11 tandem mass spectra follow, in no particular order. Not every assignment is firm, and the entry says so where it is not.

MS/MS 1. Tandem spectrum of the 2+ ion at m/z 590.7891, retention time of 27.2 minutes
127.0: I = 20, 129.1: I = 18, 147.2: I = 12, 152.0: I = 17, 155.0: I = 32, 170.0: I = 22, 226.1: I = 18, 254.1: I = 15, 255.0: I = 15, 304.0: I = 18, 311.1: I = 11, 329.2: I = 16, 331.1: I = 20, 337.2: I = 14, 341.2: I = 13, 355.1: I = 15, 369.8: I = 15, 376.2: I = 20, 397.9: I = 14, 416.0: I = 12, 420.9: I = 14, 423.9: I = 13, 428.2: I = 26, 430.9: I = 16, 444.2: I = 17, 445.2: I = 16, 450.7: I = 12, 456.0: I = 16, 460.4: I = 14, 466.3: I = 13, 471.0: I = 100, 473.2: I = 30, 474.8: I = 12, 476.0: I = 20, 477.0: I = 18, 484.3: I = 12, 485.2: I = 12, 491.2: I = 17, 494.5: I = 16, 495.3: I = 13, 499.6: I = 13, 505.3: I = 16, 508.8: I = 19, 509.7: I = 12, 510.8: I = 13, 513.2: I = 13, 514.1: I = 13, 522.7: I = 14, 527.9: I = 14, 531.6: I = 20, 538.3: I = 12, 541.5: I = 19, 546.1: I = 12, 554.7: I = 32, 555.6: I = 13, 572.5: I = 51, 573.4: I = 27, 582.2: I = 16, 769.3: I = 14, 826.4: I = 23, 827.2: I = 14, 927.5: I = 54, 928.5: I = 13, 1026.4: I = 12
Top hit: GPVTGNNISHAN [high]
Mods: none; Formula: C48H77N17O18; Explained intensity: 23%; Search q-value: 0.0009; Measured neutral mass: 1179.564 Da; Termini: one end was not made by the enzyme
Fragment matches:
341.2: y3
428.2: y4
541.5: y5
769.3: y7
826.4: y8
927.5: y9
1026.4: y10
155.0: b2
254.1: b3
355.1: b4
337.2: b4-H2O
226.1: a3
827.2: y8 isotope
928.5: y9 isotope

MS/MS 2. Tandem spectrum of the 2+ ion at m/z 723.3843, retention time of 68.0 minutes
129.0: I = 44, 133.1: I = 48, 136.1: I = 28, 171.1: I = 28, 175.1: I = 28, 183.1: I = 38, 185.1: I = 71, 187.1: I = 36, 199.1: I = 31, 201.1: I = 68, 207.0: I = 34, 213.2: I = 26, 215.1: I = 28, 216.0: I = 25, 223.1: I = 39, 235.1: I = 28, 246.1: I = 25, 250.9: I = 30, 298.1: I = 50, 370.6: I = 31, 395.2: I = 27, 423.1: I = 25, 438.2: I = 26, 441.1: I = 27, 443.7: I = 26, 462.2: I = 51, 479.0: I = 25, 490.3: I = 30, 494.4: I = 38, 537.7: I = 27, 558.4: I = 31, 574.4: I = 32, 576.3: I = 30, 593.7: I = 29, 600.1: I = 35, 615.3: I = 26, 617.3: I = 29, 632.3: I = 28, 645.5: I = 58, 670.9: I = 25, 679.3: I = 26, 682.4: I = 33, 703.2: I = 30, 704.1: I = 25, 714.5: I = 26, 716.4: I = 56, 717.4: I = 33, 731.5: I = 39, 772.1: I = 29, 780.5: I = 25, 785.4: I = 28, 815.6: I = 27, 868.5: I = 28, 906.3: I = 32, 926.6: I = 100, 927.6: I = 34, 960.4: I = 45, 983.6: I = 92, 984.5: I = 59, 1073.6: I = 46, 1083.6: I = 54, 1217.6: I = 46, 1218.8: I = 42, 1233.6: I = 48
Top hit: IVC[Carbamidomethyl]LNN[Deamidated]GVLGMVR [fairly high] / IVC[Carbamidomethyl]LN[Deamidated]NGVLGMVR [very low]
Mods: carbamidomethylation on C3 and deamidation on N6; Formula: C61H108N18O18S2; Explained intensity: 17%; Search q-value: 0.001; Measured neutral mass: 1444.754 Da
Fragment matches under the best match:
175.1: y1
462.2: y4
731.5: y7
960.4: y9
1073.6: y10
1233.6: y11
617.3: y11²⁺
213.2: b2
185.1: a2
714.5: parent-H2O²⁺

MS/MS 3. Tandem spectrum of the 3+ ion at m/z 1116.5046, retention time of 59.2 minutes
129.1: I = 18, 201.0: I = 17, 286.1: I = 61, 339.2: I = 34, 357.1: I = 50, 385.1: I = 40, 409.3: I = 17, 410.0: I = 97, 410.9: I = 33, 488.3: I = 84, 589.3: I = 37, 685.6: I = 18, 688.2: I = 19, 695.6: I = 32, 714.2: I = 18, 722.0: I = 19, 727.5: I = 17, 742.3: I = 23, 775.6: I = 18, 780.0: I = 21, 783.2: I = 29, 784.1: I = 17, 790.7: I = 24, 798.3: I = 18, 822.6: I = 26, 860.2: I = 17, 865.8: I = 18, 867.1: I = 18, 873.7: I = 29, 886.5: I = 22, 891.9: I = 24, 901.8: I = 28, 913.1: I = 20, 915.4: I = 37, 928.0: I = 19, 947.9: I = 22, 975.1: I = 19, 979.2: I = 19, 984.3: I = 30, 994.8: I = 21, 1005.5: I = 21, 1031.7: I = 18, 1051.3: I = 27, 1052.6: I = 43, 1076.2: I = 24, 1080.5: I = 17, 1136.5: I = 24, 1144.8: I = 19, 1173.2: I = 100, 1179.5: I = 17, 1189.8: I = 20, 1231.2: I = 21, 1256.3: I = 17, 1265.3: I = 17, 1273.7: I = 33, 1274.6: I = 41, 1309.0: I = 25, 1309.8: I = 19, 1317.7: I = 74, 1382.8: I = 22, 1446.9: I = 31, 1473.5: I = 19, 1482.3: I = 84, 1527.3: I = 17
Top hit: LDGVAEESSN[Deamidated]GWNNAGTGHSALAELNYTPEDK [medium]
Measured neutral mass: 3346.492 Da
Fragment matches:
488.3: y4
589.3: y5
1179.5: y10
873.7: y16²⁺
901.8: y17²⁺
994.8: y19²⁺
1051.3: y20²⁺
1144.8: y21²⁺
1173.2: y22²⁺
1273.7: y24²⁺
1317.7: y25²⁺
1446.9: y27²⁺
1482.3: y28²⁺
286.1: b3
385.1: b4
714.2: b7
129.1: y1-H2O
1265.3: y24-H2O²⁺
783.2: b8-H2O
1076.2: b22-H2O²⁺
201.0: a2
784.1: b8-H2O isotope

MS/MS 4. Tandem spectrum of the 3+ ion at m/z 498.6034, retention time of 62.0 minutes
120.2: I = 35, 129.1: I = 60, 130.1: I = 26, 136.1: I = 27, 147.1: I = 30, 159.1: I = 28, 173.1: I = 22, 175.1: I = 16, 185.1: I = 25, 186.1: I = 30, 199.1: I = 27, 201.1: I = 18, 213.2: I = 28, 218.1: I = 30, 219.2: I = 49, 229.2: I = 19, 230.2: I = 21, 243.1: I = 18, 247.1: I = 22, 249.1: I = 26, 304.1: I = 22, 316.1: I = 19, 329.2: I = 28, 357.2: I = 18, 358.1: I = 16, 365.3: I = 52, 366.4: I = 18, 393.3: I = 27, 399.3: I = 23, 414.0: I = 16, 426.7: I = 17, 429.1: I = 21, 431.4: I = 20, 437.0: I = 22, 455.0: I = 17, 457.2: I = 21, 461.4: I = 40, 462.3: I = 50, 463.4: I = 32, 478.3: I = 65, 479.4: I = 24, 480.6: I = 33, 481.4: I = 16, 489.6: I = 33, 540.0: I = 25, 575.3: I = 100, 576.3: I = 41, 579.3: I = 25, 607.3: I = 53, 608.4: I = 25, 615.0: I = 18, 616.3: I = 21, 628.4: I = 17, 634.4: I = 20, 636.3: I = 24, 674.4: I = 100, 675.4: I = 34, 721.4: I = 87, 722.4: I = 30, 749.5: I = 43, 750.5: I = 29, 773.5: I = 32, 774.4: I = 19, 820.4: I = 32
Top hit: unassigned
Measured neutral mass: 1492.788 Da

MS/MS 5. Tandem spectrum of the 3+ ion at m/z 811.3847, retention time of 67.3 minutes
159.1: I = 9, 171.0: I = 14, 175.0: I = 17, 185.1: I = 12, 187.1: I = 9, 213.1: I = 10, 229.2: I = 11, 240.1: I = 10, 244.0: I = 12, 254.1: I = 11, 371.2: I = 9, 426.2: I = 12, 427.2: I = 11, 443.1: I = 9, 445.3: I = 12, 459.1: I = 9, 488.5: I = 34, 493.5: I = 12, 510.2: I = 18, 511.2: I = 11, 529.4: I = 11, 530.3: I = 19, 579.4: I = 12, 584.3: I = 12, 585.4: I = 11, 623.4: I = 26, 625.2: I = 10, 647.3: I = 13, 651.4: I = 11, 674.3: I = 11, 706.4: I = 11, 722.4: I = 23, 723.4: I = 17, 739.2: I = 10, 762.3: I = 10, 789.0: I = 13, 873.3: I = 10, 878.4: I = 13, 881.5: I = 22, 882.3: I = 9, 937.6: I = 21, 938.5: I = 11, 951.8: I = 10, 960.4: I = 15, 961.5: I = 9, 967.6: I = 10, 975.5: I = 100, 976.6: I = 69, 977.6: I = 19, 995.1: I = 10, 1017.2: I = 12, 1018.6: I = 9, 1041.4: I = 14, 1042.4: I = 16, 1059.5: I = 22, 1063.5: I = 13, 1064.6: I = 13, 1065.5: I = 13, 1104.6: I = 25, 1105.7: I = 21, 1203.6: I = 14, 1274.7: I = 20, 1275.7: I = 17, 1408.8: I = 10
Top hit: EQWDDGN[Deamidated]NVVAVEPGVVIGYDR [low] / EQWDDGNN[Deamidated]VVAVEPGVVIGYDR [very low]
Measured neutral mass: 2431.132 Da
Fragment matches under the best match:
175.0: y1
510.2: y4
623.4: y5
722.4: y6
878.4: y8
975.5: y9
488.5: y9²⁺
1104.6: y10
1203.6: y11
1274.7: y12
937.6: y18²⁺
995.1: y19²⁺
674.3: b5
960.4: b8
1059.5: b9
240.1: b2-H2O
426.2: b3-H2O
1041.4: b9-H2O
1042.4: b9-NH3
159.1: immonium W
961.5: b8 isotope
976.6: y9 isotope
1105.7: y10 isotope
1275.7: y12 isotope

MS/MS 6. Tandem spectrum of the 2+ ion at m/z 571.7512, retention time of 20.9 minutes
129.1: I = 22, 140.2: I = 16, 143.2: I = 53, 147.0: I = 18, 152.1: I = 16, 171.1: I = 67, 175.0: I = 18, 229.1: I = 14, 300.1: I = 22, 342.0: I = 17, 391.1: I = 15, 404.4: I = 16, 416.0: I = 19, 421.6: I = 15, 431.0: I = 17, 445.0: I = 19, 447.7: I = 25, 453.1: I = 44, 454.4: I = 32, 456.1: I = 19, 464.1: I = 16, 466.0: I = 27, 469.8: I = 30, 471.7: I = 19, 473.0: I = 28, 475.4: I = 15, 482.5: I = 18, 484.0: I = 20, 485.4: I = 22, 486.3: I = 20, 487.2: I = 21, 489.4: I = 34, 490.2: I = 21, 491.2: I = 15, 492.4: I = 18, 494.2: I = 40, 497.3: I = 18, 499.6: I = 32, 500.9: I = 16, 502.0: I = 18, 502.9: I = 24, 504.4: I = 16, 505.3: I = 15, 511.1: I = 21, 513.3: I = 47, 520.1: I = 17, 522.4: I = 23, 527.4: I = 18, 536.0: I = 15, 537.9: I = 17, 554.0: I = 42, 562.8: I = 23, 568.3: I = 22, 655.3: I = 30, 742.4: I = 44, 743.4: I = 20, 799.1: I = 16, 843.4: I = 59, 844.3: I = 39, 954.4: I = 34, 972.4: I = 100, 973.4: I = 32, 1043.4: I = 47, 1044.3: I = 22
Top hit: VAETSSDYDR [high]
Mods: none; Formula: C46H71N13O21; Explained intensity: 40%; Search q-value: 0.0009; Measured neutral mass: 1141.488 Da; Termini: one end was not made by the enzyme
Fragment matches:
175.0: y1
453.1: y3
568.3: y4
655.3: y5
742.4: y6
843.4: y7
972.4: y8
1043.4: y9
522.4: y9²⁺
171.1: b2
300.1: b3
143.2: a2
562.8: parent-H2O²⁺
743.4: y6 isotope
844.3: y7 isotope
973.4: y8 isotope
1044.3: y9 isotope

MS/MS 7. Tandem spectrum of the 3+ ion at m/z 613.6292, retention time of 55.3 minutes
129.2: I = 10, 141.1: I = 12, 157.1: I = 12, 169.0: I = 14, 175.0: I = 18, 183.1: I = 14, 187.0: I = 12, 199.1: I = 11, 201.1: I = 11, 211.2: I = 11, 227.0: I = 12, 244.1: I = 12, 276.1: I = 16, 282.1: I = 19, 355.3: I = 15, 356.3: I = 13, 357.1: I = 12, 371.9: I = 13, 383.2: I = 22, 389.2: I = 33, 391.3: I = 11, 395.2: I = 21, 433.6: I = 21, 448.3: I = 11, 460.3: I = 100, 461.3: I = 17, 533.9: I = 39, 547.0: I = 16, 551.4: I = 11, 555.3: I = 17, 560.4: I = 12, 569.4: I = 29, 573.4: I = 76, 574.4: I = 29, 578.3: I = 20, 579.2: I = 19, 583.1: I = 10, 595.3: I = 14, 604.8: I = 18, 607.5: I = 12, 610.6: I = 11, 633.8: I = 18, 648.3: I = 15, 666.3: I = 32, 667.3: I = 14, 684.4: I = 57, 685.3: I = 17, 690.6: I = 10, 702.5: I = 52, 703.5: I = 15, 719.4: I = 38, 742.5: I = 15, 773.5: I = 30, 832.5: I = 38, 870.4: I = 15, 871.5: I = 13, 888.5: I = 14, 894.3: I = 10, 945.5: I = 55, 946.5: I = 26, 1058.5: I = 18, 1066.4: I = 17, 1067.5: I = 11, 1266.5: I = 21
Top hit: ED[Methyl]C[Carbamidomethyl]HGAPLGDAEIALTR [low] / E[Methyl]DC[Carbamidomethyl]HGAPLGDAEIALTR [very low]
Measured neutral mass: 1837.866 Da
Fragment matches under the best match:
175.0: y1
276.1: y2
389.2: y3
460.3: y4
573.4: y5
702.5: y6
773.5: y7
888.5: y8
945.5: y9
1058.5: y10
578.3: y11²⁺
684.4: b6
391.3: b7²⁺
894.3: b8
1066.4: b10
533.9: b10²⁺
1266.5: b12
633.8: b12²⁺
690.6: b13²⁺
157.1: y1-H2O
666.3: b6-H2O
560.4: b11-H2O²⁺
569.4: b11²⁺ or y11-H2O²⁺
461.3: y4 isotope
574.4: y5 isotope
667.3: b6-H2O isotope
685.3: b6 isotope
703.5: y6 isotope
946.5: y9 isotope
1067.5: b10 isotope

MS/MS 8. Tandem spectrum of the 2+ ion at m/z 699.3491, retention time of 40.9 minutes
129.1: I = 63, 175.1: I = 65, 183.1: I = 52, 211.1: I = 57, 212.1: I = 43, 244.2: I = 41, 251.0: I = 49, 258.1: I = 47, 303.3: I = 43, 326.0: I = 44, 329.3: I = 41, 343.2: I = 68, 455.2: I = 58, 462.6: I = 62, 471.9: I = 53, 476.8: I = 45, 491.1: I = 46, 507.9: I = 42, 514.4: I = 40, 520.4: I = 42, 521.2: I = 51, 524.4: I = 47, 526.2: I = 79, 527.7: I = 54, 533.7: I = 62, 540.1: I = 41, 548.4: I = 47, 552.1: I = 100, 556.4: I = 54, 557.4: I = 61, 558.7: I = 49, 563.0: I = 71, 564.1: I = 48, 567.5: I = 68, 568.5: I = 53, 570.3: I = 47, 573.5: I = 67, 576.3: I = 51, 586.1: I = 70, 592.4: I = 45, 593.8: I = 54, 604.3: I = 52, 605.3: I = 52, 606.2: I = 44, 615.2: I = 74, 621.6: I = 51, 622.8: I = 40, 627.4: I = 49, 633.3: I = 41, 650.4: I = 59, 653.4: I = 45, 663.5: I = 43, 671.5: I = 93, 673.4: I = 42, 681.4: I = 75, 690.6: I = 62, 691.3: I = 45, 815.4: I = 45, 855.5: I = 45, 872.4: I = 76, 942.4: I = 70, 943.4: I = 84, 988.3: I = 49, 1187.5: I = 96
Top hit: PIDEAGPIATEER [high]
Mods: none; Formula: C59H96N16O23; Explained intensity: 22%; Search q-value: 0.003; Measured neutral mass: 1396.684 Da; Termini: one end was not made by the enzyme
Fragment matches:
175.1: y1
605.3: y5
815.4: y7
872.4: y8
943.4: y9
1187.5: y11
211.1: b2
326.0: b3
455.2: b4
526.2: b5
183.1: a2
690.6: parent-H2O²⁺

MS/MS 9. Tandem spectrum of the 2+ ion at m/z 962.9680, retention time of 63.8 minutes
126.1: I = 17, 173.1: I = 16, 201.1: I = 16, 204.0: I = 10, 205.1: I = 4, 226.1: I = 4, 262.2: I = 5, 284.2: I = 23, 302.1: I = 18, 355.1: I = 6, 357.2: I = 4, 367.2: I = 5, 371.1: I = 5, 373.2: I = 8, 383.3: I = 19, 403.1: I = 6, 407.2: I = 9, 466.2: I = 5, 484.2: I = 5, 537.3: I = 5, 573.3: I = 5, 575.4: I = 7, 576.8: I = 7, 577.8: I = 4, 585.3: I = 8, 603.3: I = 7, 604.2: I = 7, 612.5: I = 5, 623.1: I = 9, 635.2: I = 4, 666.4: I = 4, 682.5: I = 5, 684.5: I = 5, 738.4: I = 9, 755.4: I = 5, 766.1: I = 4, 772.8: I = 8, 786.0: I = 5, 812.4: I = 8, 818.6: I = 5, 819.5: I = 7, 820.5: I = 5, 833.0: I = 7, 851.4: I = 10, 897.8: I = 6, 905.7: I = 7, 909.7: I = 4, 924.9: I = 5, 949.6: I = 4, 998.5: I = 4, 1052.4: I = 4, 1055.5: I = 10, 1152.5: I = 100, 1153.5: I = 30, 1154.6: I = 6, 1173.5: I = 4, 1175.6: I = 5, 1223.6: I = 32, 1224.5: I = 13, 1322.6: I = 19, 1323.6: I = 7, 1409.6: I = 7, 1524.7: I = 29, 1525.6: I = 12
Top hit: SITVN[Deamidated]SVAPGFIDTDMTR [high]
Mods: deamidation on N5; Formula: C82H133N21O30S; Explained intensity: 70%; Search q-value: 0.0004; Measured neutral mass: 1923.921 Da
Fragment matches:
407.2: y3
623.1: y5
738.4: y6
851.4: y7
998.5: y8
1055.5: y9
1152.5: y10
576.8: y10²⁺
1223.6: y11
612.5: y11²⁺
1322.6: y12
1409.6: y13
1524.7: y14
812.4: y15²⁺
201.1: b2
302.1: b3
603.3: b6
284.2: b3-H2O
383.3: b4-H2O
585.3: b6-H2O
684.5: b7-H2O
755.4: b8-H2O
173.1: a2
373.2: a4
575.4: a6
1153.5: y10 isotope
1224.5: y11 isotope
1323.6: y12 isotope
1525.6: y14 isotope

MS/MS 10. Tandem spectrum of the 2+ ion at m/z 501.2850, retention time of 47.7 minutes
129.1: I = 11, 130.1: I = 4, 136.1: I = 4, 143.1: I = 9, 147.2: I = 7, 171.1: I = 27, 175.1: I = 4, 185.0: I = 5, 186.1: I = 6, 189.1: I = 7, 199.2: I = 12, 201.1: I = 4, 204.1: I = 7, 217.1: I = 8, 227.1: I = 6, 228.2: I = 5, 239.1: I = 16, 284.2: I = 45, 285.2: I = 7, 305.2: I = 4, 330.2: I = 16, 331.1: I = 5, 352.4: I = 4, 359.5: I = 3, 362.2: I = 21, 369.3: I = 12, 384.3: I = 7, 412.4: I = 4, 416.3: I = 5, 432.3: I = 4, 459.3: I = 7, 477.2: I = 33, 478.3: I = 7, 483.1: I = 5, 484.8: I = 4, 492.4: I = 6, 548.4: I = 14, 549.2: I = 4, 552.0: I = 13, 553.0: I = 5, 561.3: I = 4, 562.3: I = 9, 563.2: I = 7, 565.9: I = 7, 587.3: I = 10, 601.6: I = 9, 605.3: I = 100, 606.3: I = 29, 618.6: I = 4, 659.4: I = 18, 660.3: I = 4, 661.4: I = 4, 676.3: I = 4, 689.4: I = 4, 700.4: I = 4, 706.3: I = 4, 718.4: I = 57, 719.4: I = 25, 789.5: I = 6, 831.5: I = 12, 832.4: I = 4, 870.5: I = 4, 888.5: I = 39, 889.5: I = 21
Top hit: IGLLGAN[Deamidated]GTGK [high]
Mods: deamidation on N7; Formula: C43H76N12O15; Explained intensity: 70%; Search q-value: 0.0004; Measured neutral mass: 1000.555 Da
Fragment matches:
147.2: y1
204.1: y2
305.2: y3
362.2: y4
477.2: y5
239.1: y5²⁺
548.4: y6
605.3: y7
718.4: y8
831.5: y9
416.3: y9²⁺
888.5: y10
171.1: b2
284.2: b3
129.1: y1-H2O
459.3: y5-H2O
587.3: y7-H2O
700.4: y8-H2O
870.5: y10-H2O
143.1: a2
369.3: a4
478.3: y5 isotope
549.2: y6 isotope
606.3: y7 isotope
719.4: y8 isotope
832.4: y9 isotope
889.5: y10 isotope

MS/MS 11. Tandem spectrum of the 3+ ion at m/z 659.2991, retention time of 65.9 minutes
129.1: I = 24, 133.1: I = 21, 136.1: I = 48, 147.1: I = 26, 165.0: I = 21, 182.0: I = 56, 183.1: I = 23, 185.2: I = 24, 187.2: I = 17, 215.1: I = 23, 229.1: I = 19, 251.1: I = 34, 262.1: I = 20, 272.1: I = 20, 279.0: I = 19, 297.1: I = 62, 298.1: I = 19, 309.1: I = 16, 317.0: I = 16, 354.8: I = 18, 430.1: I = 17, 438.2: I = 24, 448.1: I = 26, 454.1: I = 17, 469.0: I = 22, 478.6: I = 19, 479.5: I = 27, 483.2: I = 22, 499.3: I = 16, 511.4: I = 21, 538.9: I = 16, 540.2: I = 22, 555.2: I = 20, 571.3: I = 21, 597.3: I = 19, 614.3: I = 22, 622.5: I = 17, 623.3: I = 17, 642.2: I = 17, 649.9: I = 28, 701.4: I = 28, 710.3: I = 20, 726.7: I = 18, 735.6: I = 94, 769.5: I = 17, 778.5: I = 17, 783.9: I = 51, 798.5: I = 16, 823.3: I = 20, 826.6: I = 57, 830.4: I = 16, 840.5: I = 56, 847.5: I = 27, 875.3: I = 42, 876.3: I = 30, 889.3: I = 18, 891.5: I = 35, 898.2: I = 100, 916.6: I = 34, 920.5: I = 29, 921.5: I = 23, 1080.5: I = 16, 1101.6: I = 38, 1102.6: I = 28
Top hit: GGGHC[Carbamidomethyl]MTC[Propionamide]PIIRDPIDY [fairly high]
Mods: carbamidomethylation on C5 and propionamide on C8; Formula: C83H130N24O26S3; Explained intensity: 39%; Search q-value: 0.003; Measured neutral mass: 1974.875 Da
Fragment matches:
182.0: y1
297.1: y2
778.5: y6
891.5: y7
1101.6: y9
309.1: b4
875.3: b8
438.2: b8²⁺
735.6: b13²⁺
783.9: b14²⁺
840.5: b15²⁺
898.2: b16²⁺
136.1: immonium Y
876.3: b8 isotope
1102.6: y9 isotope

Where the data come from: Proteolytic enzyme: trypsin. MS2 spectra: HCD, acquired on Orbitrap Fusion. Fragment masses are of low resolution, good to about 0.5 m/z.